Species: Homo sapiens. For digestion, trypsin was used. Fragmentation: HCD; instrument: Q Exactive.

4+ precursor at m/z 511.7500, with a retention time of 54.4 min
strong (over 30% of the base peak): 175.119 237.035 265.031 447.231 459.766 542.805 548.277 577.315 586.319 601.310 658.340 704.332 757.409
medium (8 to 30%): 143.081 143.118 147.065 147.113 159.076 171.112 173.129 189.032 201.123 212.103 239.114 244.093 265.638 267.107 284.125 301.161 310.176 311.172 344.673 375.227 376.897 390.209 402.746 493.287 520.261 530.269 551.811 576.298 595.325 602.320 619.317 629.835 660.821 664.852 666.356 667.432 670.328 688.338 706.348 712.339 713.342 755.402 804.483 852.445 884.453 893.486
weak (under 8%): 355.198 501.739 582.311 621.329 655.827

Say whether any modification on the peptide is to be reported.
Yes. To be listed: methylthio (MMTS) blocking on C13.

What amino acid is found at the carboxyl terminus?
R, arginine.

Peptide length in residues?
It contains 20 residues.

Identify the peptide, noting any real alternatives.
RVLGQLHGGPSSC[Methylthio]SATGTNR
Match confidence: 0.99

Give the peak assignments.
mz,ion
447.231,y4
548.277,y5
586.319,b12-H2O++
237.035,internal SC[Methylthio]
542.805,b11-H2O++
704.332,b14-H2O++
459.766,b9++
175.119,y1
601.310,y6-H2O
551.811,b11++
595.325,b12++
688.338,y7-H2O
804.483,b7
619.317,y6
706.348,y7
212.103,internal GGP
667.432,b6
390.209,y3
301.161,y6-H2O++
159.076,internal SA
713.342,b14++
660.821,b13-H2O++
265.638,y5-H2O++
143.118,internal LG-CO
344.673,y7-H2O++
402.746,b7++
171.112,internal LG
530.269,y5-H2O

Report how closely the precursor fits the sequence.
The error is -1.4 ppm, given a calculated m/z of 511.7507.

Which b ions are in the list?
b6, b7, b9, b11, b12 and b14.